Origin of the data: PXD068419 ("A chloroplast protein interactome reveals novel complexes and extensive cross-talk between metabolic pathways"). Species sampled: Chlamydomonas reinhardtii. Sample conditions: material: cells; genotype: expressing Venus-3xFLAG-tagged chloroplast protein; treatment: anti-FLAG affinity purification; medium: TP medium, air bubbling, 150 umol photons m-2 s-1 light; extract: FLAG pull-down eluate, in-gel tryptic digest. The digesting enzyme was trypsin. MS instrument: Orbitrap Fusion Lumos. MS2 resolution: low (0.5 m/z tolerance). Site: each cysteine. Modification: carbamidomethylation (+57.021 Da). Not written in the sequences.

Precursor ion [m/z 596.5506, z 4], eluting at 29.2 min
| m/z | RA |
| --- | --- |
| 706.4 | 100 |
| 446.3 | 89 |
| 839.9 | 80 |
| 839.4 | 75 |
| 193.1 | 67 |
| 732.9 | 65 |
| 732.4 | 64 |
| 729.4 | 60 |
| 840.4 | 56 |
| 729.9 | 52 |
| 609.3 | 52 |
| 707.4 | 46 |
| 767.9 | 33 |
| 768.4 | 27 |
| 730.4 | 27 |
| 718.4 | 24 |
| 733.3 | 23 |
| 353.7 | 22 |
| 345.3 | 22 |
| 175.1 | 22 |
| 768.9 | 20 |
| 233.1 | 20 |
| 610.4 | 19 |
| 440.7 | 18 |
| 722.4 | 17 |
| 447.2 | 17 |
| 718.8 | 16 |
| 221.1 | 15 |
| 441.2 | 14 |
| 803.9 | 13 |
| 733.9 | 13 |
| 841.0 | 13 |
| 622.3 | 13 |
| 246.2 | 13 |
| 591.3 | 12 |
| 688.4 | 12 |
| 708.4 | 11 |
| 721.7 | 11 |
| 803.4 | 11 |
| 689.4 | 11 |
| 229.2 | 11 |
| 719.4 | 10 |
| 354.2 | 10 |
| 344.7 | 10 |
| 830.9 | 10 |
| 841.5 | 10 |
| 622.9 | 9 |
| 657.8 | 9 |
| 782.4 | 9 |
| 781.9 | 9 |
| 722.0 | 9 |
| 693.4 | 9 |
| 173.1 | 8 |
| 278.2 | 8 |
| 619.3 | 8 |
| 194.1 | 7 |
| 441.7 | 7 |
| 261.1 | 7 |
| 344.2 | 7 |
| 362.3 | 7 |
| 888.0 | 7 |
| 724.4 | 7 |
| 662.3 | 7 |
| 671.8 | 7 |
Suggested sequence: GYGYLEDRRPAANVDPYTVAR (confidence 99%)
Modifications: none; Formula: C105H159N31O33; Explained intensity: 48%; Cleavages seen: 11 of 20; Precursor neutral mass: 2382.173 Da
Labelled peaks: y3++ = 173.1; y1 = 175.1; a2 = 193.1; b2 = 221.1; y2-NH3 = 229.2; y2 = 246.2; b3-NH3 = 261.1; b3 = 278.2; y3 = 345.3; y6++ = 353.7; b4 = 441.2; y4 = 446.3; y4 isotope = 447.2; y5-H2O = 591.3; y5 = 609.3; y5 isotope = 610.4; y6 = 706.4; y6 isotope = 707.4; y19+++ = 722.0; b13++ = 732.4; b14++ = 781.9; y7-H2O = 803.4; b15++ = 839.9; b16++ = 888.0